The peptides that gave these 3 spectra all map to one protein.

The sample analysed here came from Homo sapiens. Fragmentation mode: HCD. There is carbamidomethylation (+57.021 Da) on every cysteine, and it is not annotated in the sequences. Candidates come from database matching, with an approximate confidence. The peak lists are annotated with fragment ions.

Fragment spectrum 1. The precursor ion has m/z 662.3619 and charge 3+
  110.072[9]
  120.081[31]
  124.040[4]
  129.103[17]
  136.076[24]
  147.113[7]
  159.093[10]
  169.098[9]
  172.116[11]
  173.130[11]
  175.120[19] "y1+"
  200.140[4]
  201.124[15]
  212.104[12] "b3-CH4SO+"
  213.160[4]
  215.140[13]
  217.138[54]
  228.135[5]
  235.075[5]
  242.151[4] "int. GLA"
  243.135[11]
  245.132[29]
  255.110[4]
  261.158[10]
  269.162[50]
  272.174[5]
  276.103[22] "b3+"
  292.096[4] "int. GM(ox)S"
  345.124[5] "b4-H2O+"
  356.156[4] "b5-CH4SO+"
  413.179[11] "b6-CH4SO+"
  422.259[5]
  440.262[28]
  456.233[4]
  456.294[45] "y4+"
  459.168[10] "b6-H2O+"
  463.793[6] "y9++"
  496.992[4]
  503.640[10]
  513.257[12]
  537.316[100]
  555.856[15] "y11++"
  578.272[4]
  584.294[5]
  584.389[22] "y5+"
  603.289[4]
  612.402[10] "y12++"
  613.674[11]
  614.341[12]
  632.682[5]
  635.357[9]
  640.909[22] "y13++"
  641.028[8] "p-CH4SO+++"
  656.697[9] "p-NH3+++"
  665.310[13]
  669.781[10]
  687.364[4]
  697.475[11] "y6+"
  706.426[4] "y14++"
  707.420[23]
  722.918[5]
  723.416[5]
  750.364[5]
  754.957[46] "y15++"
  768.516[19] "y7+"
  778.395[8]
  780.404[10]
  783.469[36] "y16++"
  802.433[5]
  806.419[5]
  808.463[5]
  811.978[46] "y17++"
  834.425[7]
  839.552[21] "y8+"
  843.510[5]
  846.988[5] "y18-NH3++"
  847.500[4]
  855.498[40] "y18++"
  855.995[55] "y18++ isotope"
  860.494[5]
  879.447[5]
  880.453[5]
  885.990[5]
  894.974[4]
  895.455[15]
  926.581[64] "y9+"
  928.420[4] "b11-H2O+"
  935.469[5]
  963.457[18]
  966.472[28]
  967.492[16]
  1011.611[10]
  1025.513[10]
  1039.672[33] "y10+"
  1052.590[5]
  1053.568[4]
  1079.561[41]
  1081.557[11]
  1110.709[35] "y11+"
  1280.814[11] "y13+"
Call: AGM(ox)SGGPMGLAISAALKPALR
Posterior probability: 0.99
Other contenders: none in contention

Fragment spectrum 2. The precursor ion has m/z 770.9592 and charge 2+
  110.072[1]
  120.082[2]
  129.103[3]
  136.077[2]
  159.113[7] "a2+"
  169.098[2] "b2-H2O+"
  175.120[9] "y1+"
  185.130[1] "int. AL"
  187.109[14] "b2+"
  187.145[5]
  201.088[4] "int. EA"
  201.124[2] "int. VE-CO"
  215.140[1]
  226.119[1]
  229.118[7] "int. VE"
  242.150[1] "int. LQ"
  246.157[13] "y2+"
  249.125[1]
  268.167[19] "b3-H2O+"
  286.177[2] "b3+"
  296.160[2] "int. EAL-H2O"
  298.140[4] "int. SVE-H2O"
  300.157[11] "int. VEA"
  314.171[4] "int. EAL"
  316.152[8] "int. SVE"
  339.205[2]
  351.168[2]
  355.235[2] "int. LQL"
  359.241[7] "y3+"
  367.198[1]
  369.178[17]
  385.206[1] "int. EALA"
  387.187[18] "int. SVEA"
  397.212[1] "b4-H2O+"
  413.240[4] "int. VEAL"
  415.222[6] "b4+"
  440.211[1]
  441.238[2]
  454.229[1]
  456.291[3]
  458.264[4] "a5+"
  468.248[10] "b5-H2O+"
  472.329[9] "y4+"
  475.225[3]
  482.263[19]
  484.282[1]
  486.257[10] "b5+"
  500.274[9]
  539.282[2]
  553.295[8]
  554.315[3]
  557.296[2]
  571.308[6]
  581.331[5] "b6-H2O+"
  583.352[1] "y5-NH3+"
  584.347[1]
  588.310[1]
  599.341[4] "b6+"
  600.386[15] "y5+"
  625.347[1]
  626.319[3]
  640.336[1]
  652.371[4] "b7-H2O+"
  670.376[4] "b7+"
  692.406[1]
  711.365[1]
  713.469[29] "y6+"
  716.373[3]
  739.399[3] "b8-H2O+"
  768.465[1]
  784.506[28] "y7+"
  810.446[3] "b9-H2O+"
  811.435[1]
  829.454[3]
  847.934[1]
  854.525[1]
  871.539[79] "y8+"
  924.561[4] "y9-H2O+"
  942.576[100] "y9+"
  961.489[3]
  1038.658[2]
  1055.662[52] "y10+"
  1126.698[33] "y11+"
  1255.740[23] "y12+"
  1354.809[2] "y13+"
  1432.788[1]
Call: VSVEALASALQLLAR
Posterior probability: 0.99
Other contenders: none in contention

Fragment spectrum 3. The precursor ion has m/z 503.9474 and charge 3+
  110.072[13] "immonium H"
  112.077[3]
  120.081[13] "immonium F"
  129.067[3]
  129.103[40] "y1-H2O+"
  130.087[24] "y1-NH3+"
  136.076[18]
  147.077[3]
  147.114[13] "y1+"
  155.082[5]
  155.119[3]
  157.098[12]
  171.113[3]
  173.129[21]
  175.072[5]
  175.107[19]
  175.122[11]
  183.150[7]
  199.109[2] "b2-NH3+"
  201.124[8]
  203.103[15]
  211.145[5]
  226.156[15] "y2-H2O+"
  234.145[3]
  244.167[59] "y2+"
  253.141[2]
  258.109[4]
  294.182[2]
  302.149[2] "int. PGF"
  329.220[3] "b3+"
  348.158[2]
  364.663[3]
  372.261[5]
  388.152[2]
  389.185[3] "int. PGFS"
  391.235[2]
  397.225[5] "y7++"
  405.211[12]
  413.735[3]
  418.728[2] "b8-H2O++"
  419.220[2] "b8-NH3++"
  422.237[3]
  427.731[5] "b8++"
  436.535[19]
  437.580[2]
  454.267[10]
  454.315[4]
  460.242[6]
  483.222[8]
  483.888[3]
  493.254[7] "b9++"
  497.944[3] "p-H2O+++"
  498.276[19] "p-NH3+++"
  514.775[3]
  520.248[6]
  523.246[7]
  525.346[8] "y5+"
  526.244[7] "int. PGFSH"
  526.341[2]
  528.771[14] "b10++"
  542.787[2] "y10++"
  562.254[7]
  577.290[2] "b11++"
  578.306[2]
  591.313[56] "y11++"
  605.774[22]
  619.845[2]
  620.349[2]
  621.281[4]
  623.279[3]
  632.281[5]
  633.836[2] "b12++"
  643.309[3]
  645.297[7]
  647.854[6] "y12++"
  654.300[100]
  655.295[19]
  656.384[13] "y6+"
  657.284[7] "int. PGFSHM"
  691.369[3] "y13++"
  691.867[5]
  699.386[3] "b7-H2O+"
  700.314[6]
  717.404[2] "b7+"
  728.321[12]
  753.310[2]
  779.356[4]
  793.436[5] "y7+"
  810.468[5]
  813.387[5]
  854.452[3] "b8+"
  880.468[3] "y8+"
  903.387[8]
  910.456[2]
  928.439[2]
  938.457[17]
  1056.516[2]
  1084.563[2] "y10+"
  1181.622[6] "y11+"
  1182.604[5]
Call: KSLPGFSHMAPLPK
Posterior probability: 0.99
Other contenders: none in contention

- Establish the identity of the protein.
  Apolipoprotein F (APOF, Q13790).

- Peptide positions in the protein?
  KSLPGFSHMAPLPK (71-84), VSVEALASALQLLAR (140-154), AGMSGGPMGLAISAALKPALR (230-250).

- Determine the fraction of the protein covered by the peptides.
  They cover 15% of the protein, 50 of its 326 residues.